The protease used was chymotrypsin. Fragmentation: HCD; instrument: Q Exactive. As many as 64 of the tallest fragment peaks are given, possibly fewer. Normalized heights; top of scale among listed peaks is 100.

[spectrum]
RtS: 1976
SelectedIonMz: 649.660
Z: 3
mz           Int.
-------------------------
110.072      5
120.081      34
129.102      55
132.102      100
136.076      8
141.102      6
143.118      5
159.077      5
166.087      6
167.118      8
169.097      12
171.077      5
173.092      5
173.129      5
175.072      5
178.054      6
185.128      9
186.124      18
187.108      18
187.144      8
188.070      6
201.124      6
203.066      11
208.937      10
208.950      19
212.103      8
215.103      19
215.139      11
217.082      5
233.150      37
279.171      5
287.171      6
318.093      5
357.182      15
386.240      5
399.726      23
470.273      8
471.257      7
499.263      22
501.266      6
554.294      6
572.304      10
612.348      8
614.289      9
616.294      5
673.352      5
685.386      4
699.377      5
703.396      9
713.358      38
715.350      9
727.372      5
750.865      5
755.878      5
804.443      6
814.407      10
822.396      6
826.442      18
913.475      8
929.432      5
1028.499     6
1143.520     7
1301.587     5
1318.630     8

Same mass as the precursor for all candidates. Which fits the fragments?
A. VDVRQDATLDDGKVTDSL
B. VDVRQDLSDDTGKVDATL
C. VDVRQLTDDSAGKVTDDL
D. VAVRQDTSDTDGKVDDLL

B, that is, VDVRQDLSDDTGKVDATL. Matched b and y ions: 5 for A, 15 for B, 3 for C and 1 for D.

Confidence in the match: high, 99%
Annotated peaks: y1 at 132.10 | b6 at 713.36 | y2 at 233.15 | internal DVRQ at 499.26 | b2 at 215.10 | b7 at 826.44 | a2 at 187.11 | internal GK at 186.12 | b6^2+ at 357.18 | y2-H2O at 215.14 | internal SD at 203.07 | y7 at 703.40 | b13^2+ at 715.35 | b8 at 913.48 | b4 at 470.27 | b10 at 1143.52 | b15^2+ at 822.40 | internal LS at 201.12 | y8 at 804.44 | internal TGK at 287.17 | b9 at 1028.50 | internal AT at 173.09 | internal LS-CO at 173.13 | internal TGKV at 386.24 | b14-H2O^2+ at 755.88 | internal DT at 217.08 | internal SDD at 318.09 | internal SD-CO at 175.07 | b12 at 1301.59 | internal TG at 159.08 | y7-H2O at 685.39